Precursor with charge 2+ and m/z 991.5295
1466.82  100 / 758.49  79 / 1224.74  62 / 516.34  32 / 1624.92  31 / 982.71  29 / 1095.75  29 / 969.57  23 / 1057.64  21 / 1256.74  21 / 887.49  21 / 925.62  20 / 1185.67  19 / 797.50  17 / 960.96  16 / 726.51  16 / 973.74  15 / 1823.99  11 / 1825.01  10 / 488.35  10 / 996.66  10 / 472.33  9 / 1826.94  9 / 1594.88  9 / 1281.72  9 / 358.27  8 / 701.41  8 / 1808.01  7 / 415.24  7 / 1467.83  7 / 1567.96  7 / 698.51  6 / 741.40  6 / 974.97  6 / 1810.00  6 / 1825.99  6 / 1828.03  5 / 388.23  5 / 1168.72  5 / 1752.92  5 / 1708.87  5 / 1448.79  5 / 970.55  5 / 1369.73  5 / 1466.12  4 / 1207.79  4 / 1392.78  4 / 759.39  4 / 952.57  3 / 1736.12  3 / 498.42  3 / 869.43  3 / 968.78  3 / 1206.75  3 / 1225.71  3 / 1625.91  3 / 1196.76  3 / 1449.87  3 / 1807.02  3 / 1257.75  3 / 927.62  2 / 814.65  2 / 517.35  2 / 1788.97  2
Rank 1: (tmt)-QGTPLAQAVEGPSENVR
Conf.: near certain
Runners-up: none found
Modified residues: a TMT 6/10/11-plex tag on the N-terminus
Error: +0.7 ppm
Explained intensity: 83%
Bonds covered: 15 of 16
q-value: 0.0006
From protein: Cytochrome b-c1 complex subunit 1, mitochondrial (UQCRC1, P31930)
Residues: 193-209
Peptide ends: one end was not made by the enzyme
Order not fixed by the main ion series: P12-S13
Ion assignments: [(388.23, "y3"), (517.35, "y4"), (701.41, "y6"), (758.49, "y7"), (887.49, "y8"), (1057.64, "y10"), (1185.67, "y11"), (1256.74, "y12"), (1369.73, "y13"), (1466.82, "y14"), (1567.96, "y15"), (1624.92, "y16"), (358.27, "b1"), (415.24, "b2"), (516.34, "b3"), (726.51, "b5"), (797.50, "b6"), (925.62, "b7"), (996.66, "b8"), (1095.75, "b9"), (1224.74, "b10"), (1281.72, "b11"), (1594.88, "b14"), (1708.87, "b15"), (1808.01, "b16"), (741.40, "y7-NH3"), (869.43, "y8-H2O"), (969.57, "y9-NH3"), (1168.72, "y11-NH3"), (498.42, "b3-H2O"), (1206.75, "b10-H2O"), (1207.79, "b10-NH3"), (488.35, "a3"), (698.51, "a5"), (1196.76, "a10"), (982.71, "p-H2O++"), (759.39, "y7 M+1"), (970.55, "y9-NH3 M+1"), (1225.71, "b10 M+1"), (1257.75, "y12 M+1"), (1467.83, "y14 M+1"), (1625.91, "y16 M+1")]

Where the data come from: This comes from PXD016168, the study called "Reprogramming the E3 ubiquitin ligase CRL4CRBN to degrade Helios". The analysed material came from Homo sapiens. Conditions of this sample: run type: fraction series; strain: Jurkat; material: cells; health: T-cell acute lymphoblastic leukemia cell line; time: 4 hours; tmt channels: vehicle (DMSO) x3, ALV1 1 µM, ALV2 1 µM; fraction: 19. The peptides come from proteins digested with trypsin. These are CID spectra acquired on Orbitrap Fusion Lumos. The fragment scans are low resolution (about ±0.5 m/z).